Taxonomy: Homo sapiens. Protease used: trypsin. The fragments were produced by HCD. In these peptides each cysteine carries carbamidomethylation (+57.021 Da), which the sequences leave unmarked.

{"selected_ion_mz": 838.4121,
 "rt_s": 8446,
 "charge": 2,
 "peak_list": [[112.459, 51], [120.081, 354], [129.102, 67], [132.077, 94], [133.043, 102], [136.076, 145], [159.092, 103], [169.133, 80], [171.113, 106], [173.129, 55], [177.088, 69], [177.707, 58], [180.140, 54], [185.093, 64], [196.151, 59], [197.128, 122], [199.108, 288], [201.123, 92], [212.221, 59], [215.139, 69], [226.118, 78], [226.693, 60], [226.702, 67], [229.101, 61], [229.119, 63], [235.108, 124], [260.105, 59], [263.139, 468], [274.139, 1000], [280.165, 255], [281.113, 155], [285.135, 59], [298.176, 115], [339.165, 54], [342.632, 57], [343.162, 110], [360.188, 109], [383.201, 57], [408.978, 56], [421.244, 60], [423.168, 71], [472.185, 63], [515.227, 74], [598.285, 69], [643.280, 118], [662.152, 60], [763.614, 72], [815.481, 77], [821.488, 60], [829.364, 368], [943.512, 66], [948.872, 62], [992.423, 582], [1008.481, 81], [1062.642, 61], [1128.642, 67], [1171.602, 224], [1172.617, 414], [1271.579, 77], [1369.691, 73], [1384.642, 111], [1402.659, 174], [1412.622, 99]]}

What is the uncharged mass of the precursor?
1674.810 Da, which is the difference m/z − 1.00728 multiplied by 2.

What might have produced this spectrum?
HFTEQWYPVTLPTG - 99%

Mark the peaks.
274.139 (y3) | 992.423 (b7) | 829.364 (b6) | 120.081 (F immonium) | 280.165 (PVT-H2O internal) | 1402.659 (b11) | 136.076 (Y immonium) | 643.280 (b5) | 298.176 (PVT internal) | 1384.642 (b11-H2O) | 159.092 (W immonium) | 1271.579 (b10-H2O) | 515.227 (b4) | 177.088 (y2) | 285.135 (b2)

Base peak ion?
m/z 274.139 represents y3, namely the last 3 residues (PTG), charge 1+.

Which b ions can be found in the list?
b2, b4, b5, b6, b7 and b11.

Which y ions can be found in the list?
y2 and y3.

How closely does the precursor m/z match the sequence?
The calculated value is m/z 838.4094, and the resulting error is +3.2 ppm.